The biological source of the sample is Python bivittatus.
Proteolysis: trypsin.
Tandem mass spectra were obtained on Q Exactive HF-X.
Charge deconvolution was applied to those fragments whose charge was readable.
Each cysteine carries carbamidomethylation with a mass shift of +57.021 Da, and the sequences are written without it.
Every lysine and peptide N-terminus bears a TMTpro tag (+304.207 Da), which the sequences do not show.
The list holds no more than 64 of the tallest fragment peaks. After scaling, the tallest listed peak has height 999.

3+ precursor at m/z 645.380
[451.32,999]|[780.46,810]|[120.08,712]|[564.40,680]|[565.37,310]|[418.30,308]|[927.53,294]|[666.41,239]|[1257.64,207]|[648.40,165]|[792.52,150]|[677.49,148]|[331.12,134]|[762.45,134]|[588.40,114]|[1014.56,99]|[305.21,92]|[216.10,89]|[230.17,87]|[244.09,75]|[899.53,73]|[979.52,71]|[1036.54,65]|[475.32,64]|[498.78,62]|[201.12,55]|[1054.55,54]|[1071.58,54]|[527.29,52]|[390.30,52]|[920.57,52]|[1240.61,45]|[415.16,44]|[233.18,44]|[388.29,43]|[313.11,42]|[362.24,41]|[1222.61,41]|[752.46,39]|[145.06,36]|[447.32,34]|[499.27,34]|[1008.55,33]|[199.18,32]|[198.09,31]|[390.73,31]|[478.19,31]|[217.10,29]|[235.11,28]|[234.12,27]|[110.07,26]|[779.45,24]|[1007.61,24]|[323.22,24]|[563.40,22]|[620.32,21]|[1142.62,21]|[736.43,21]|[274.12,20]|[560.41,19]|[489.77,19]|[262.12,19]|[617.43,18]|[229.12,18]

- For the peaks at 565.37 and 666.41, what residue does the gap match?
  The difference is 101.04, which corresponds to threonine (T), residue mass 101.05.

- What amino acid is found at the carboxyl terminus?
  Residue: lysine (K).

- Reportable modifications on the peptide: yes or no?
  Negative.

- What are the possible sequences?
  LFTNFSGADLLK [almost certain, 99%]

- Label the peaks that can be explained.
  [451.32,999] y1|[780.46,810] b4|[120.08,712] Imm-F|[564.40,680] y2|[565.37,310] b2|[418.30,308] b1|[927.53,294] b5|[666.41,239] b3|[1257.64,207] b9|[648.40,165] b3-H2O|[792.52,150] y4|[677.49,148] y3|[331.12,134] int. SGAD|[762.45,134] b4-H2O|[588.40,114] unknown|[1014.56,99] b6|[305.21,92] cleaved tag|[216.10,89] int. TN|[230.17,87] unknown|[244.09,75] int. GAD|[899.53,73] a5|[979.52,71] unknown|[1036.54,65] unknown|[475.32,64] unknown|[498.78,62] unknown|[201.12,55] int. DL-CO|[1054.55,54] b7-NH3|[1071.58,54] b7|[527.29,52] unknown|[390.30,52] a1|[920.57,52] y6|[1240.61,45] b9-NH3|[415.16,44] unknown|[233.18,44] unknown|[388.29,43] unknown|[313.11,42] unknown|[362.24,41] unknown|[1222.61,41] unknown|[752.46,39] a4|[145.06,36] int. SG|[447.32,34] unknown|[499.27,34] unknown|[1008.55,33] unknown|[199.18,32] unknown|[198.09,31] int. TN-H2O|[390.73,31] unknown|[478.19,31] unknown|[217.10,29] int. FS-H2O|[235.11,28] int. FS|[234.12,27] int. NF-CO|[110.07,26] unknown|[779.45,24] unknown|[1007.61,24] y7|[323.22,24] unknown|[563.40,22] unknown|[620.32,21] unknown|[1142.62,21] b8|[736.43,21] unknown|[274.12,20] unknown|[560.41,19] unknown|[489.77,19] unknown|[262.12,19] int. NF|[617.43,18] unknown|[229.12,18] int. DL

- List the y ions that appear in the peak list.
  y1, y2, y3, y4, y6 and y7.

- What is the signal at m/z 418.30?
  Peak m/z 418.30 -> b1: the first residue (L), charge 1+.

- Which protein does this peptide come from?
  Alpha-globin transcription factor CP2 (TFCP2, A0A9F2KUW7), residues 400 to 411.